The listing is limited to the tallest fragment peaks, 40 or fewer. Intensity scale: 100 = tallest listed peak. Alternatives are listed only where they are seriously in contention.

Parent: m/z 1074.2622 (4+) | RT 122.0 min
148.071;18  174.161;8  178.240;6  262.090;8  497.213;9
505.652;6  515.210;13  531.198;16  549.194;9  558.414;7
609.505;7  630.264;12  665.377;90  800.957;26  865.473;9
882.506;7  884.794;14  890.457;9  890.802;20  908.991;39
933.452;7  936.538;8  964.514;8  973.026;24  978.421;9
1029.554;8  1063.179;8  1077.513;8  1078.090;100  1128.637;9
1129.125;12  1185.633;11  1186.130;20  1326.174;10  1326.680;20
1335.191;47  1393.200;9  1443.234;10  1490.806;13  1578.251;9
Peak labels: 515.210 int(PSDNT) | 531.198 b5+ | 630.264 b6+ | 665.377 y6+ | 800.957 y14++ | 865.473 y15++ | 890.457 y24+++ | 908.991 y16++ | 964.514 y17-NH3++ | 973.026 y17++ | 978.421 b9+ | 1029.554 y18++ | 1078.090 y19++ | 1185.633 y21++ | 1186.130 y21++ 13C | 1326.174 y24-H2O++ | 1326.680 y24-NH3++ | 1335.191 y24++ | 1443.234 y26++
Putative IDs:
#1 ASDQEVGQYVC(+57.02)TATDPSDNTPLQSEPVQLNIRDPAPPQR (0.90)
Molecular formula: C180H285N53O67S
Mass error: -1.1 ppm
Cleavages seen: 13 of 38
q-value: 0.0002
From protein: Basement membrane proteoglycan (unc-52, Q06561)
Species: Caenorhabditis elegans
Observed mass: 4293.020 Da
Residues the ladder does not order: A1-E5, G7-Y9, V10-A13, T14-D15, P16-D18, N19-T20, P26-D33, P34-R39

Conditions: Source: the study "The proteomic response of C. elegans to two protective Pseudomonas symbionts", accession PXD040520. Organism: Caenorhabditis elegans. Sample details: material: whole body; genotype: wild type; treatment: Pseudomonas lurida MYb11; time: 12 h post L4 (young adult); medium: peptone-free medium plates. Peptides were produced with trypsin as the protease. Fragmentation by HCD; spectra measured on Orbitrap Fusion Lumos.